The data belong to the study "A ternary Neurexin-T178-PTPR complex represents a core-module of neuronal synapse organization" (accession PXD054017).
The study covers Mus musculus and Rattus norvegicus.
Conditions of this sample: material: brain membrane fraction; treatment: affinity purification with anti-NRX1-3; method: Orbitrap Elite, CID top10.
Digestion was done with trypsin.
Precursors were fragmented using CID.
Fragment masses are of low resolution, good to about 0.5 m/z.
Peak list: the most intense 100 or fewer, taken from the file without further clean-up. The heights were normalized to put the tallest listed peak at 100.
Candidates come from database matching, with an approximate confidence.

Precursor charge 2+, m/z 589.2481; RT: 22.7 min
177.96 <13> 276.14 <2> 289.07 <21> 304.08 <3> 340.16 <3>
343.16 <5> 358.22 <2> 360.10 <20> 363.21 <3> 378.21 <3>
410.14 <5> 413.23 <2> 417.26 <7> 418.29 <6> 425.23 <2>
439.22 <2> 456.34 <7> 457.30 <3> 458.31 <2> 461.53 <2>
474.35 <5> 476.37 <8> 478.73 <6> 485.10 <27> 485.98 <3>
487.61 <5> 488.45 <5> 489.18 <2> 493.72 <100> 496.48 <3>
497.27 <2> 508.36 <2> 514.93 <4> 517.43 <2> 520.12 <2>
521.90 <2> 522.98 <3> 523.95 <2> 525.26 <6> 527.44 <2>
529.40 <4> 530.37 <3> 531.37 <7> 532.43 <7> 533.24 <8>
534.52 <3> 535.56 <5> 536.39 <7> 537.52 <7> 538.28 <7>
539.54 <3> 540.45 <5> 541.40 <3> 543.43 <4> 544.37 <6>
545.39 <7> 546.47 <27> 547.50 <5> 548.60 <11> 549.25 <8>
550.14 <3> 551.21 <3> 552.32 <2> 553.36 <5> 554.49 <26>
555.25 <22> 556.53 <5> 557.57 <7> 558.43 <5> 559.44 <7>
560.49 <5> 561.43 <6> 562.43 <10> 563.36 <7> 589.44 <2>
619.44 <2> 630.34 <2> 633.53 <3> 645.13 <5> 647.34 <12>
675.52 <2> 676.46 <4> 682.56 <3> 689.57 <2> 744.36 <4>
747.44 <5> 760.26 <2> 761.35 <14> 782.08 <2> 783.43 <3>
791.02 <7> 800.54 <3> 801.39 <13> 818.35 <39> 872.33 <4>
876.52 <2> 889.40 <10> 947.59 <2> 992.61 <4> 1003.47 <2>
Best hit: (fo)-YPAGNNDNER (confidence 90%)
PTMs: formylation on the N-terminus
Chemical formula: C47H68N16O20
Calculated monoisotopic mass: 1176.4796 Da
Mass error: +1.8 ppm
Bond coverage: 9 of 9
Observed mass: 1176.482 Da
Annotated peaks: y9^2 493.72, y7 818.35, b2 289.07, b3 360.10, y6 761.35, y7-NH3 801.39, y5 647.34, y8 889.40, y4 533.24, b4 417.26, y8-NH3 872.33, y2 304.08, b7 760.26, b9 1003.47